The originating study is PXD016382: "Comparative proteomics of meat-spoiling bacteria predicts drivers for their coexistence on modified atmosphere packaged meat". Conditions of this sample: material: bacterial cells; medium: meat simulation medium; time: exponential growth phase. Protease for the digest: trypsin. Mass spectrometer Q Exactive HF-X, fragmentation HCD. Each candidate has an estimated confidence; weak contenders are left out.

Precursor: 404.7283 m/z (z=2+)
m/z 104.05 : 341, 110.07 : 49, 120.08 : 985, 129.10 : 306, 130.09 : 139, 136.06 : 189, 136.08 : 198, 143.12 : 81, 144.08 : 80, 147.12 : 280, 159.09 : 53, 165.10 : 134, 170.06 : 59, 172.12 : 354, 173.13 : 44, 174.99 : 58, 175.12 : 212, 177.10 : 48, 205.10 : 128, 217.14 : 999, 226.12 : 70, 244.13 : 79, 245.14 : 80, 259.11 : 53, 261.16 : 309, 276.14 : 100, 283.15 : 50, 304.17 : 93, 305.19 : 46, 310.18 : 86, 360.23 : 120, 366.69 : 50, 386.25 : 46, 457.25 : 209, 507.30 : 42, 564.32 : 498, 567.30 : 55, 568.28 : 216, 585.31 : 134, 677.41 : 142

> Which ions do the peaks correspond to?
* 104.05 = imm M
* 120.08 = imm F
* 129.10 = y1-H2O
* 130.09 = y1-NH3
* 147.12 = y1
* 177.10 = internal-GF-CO
* 205.10 = internal-GF
* 217.14 = a2
* 244.13 = y2-NH3
* 245.14 = b2
* 261.16 = y2
* 304.17 = internal-GFV
* 360.23 = y3
* 507.30 = y4
* 564.32 = y5
* 677.41 = y6

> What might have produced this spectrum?
MIGFVNK
Reliability: 99%
Alternative assignments: n/a

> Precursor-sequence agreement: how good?
theoretical_mz=404.7229; error=+13.3 ppm.

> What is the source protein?
Signal peptidase I (BTBSAS_110011, A0A2X0S1K0, Brochothrix thermosphacta), residues 135 to 141; number of other genes with the same peptide: 1.

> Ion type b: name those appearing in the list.
b2.